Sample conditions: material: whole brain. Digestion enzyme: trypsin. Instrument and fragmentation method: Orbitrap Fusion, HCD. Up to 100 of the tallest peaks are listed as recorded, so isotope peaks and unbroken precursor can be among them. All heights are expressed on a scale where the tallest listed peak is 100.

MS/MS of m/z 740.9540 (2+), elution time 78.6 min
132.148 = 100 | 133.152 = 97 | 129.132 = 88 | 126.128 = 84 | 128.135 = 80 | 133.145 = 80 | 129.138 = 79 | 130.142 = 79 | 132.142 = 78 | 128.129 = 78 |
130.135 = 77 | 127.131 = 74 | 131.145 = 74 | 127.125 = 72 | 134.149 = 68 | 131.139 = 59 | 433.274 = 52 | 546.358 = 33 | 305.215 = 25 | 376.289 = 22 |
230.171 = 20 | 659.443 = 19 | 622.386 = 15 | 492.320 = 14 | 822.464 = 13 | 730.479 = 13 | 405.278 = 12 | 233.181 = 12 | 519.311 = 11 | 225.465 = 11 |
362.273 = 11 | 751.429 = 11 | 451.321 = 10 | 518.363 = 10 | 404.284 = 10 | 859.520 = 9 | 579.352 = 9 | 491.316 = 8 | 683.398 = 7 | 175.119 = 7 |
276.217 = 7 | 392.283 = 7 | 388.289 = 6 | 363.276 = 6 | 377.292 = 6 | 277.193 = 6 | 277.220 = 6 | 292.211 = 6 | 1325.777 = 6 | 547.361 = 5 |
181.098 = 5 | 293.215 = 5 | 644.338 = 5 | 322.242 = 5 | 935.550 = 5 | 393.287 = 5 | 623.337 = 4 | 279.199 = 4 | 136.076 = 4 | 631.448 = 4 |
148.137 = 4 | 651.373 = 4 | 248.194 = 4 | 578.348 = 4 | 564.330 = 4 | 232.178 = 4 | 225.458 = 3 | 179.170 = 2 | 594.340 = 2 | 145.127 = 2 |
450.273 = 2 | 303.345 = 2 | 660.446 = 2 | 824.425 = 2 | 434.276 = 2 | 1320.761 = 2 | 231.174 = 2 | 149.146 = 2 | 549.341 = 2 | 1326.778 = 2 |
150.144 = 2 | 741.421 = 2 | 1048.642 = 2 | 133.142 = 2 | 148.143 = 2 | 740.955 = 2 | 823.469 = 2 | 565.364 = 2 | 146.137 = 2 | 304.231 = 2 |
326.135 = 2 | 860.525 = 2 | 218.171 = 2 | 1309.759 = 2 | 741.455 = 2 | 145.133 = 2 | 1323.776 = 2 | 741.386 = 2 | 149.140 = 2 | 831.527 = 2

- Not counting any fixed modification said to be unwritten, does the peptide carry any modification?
  Yes, list a TMTpro tag on the N-terminus and a TMTpro tag on K8.

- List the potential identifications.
  [+304.2071]-QLLAEGNK[+304.2071]
Reliability: very strong

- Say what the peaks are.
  [(126.128, "tag reporter"), (127.125, "tag reporter"), (127.131, "tag reporter"), (128.129, "tag reporter"), (128.135, "tag reporter"), (129.132, "tag reporter"), (129.138, "tag reporter"), (130.135, "tag reporter"), (130.142, "tag reporter"), (131.139, "tag reporter"), (131.145, "tag reporter"), (132.142, "tag reporter"), (132.148, "tag reporter"), (133.142, "tag reporter"), (133.145, "tag reporter"), (133.152, "tag reporter"), (134.149, "tag reporter"), (305.215, "cleaved tag"), (405.278, "a1"), (433.274, "b1"), (434.276, "b1 isotope"), (451.321, "y1"), (518.363, "a2"), (546.358, "b2"), (547.361, "b2 isotope"), (565.364, "y2"), (622.386, "y3"), (631.448, "a3"), (659.443, "b3"), (660.446, "b3 isotope"), (730.479, "b4"), (740.955, "precursor²⁺"), (741.455, "precursor²⁺ isotope"), (751.429, "y4"), (822.464, "y5"), (823.469, "y5 isotope"), (831.527, "a5"), (859.520, "b5"), (860.525, "b5 isotope"), (935.550, "y6"), (1048.642, "y7")]

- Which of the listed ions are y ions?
  y1, y2, y3, y4, y5, y6 and y7.

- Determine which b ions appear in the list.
  b1, b2, b3, b4 and b5.

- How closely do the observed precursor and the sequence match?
  Theoretical m/z 740.9526; mass error +1.9 ppm.

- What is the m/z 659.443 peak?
  m/z 659.443, ion b3, the first 3 residues (QLL), charge 1+.